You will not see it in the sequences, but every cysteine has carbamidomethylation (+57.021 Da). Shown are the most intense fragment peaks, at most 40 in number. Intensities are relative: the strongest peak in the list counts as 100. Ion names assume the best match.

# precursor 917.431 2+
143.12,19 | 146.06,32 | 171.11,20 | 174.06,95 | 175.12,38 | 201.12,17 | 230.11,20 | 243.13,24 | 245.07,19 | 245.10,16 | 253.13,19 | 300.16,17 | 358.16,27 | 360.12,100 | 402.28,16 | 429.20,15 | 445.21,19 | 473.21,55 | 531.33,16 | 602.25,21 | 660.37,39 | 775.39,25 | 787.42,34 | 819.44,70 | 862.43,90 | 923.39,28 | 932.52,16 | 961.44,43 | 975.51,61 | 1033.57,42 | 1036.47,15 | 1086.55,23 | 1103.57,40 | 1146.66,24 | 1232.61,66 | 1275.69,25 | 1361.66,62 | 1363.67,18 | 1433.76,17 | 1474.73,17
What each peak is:
m/z 175.12: y1
m/z 402.28: y3
m/z 531.33: y4
m/z 660.37: y5
m/z 775.39: y6
m/z 862.43: y7
m/z 975.51: y8
m/z 1103.57: y9
m/z 1232.61: y10
m/z 1361.66: y11
m/z 1474.73: y12
m/z 174.06: b1
m/z 245.10: b2
m/z 360.12: b3
m/z 473.21: b4
m/z 602.25: b5
m/z 1086.55: y9-17
m/z 146.06: a1
m/z 445.21: a4
m/z 201.12: internal-LS
m/z 243.13: internal-LE
m/z 300.16: internal-ADL
m/z 358.16: internal-DLE
m/z 429.20: internal-ADLE
Peptide candidates:
1. [Acetyl]-MADLEEQLSDEEKVR, 99%
PTMs: acetylation on the N-terminus
Calculated monoisotopic mass: 1832.8462 Da
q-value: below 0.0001
Organism: Mus musculus
Order taken from the database: K13-V14

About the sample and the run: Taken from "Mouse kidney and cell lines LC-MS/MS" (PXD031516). The specimen is from Mus musculus. The study characterises ZNG1 (a COG0523 GTPase) as a zinc metallochaperone that activates the zinc metalloprotease METAP1 and regulates cellular zinc homeostasis. Mouse tissues from wild-type and Zng1 knockout mice, some fed a low-zinc diet, were analysed by shotgun and targeted or data-independent proteomics. Only a single wild-type run is deposited here. Conditions of this sample: genotype: wild type. The sample was digested using trypsin. The experiment used HCD for fragmentation.